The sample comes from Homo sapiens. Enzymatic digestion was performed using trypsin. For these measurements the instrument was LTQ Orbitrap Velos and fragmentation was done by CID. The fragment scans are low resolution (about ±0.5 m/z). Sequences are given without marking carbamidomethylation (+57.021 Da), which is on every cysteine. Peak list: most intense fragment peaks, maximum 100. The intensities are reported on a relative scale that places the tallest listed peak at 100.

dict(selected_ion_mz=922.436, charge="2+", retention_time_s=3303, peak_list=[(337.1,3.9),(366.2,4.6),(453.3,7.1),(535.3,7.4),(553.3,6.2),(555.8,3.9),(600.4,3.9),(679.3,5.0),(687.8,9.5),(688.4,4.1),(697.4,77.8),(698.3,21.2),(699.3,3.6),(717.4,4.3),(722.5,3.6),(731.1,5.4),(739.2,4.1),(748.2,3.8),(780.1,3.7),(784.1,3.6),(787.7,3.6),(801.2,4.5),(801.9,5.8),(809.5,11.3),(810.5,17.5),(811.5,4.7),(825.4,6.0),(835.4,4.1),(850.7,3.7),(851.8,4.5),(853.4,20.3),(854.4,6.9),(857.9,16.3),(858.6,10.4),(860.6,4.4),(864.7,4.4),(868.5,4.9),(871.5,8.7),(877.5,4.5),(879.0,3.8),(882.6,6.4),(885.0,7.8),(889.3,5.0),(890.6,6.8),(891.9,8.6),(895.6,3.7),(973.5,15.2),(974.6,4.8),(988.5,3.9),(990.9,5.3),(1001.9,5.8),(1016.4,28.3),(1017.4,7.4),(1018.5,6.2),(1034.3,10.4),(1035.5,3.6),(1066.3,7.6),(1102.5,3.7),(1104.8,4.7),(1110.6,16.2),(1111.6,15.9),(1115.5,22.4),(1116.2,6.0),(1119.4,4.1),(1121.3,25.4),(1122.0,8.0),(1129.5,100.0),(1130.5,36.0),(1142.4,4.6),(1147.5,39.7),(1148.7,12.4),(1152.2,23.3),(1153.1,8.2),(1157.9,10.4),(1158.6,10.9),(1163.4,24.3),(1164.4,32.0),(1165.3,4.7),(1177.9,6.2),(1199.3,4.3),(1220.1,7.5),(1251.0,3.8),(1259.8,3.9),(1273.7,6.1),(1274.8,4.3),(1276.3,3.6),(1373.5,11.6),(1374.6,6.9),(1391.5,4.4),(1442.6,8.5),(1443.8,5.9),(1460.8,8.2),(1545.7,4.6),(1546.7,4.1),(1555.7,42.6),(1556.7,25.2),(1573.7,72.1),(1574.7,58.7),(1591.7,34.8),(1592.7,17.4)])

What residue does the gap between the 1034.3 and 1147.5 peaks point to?
A difference of 113.2 is observed; it matches leucine or isoleucine (L/I), residue mass 113.1.

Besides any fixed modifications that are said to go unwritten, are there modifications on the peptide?
No.

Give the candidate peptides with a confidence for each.
1. EPQDTYHYLPFSLPH (prob. 99%)

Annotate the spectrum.
* 337.1 = b3-H2O
* 366.2 = y3
* 553.3 = b5-H2O
* 555.8 = y9(2+)
* 600.4 = y5
* 679.3 = y6-H2O
* 697.4 = y6
* 698.3 = y6 iso1
* 717.4 = b6-NH3
* 809.5 = y13(2+)
* 810.5 = y7
* 811.5 = y7 iso1
* 853.4 = b7-H2O
* 857.9 = y14(2+)
* 871.5 = b7
* 973.5 = y8
* 974.6 = y8 iso1
* 1016.4 = b8-H2O
* 1034.3 = b8
* 1035.5 = b8 iso1
* 1110.6 = y9
* 1129.5 = b9-H2O
* 1130.5 = b9-H2O iso1
* 1147.5 = b9
* 1148.7 = b9 iso1
* 1273.7 = y10
* 1274.8 = y10 iso1
* 1573.7 = b13-H2O
* 1574.7 = b13-H2O iso1
* 1591.7 = b13
* 1592.7 = b13 iso1

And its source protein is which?
Clusterin (CLU, P10909), residues 199 to 213.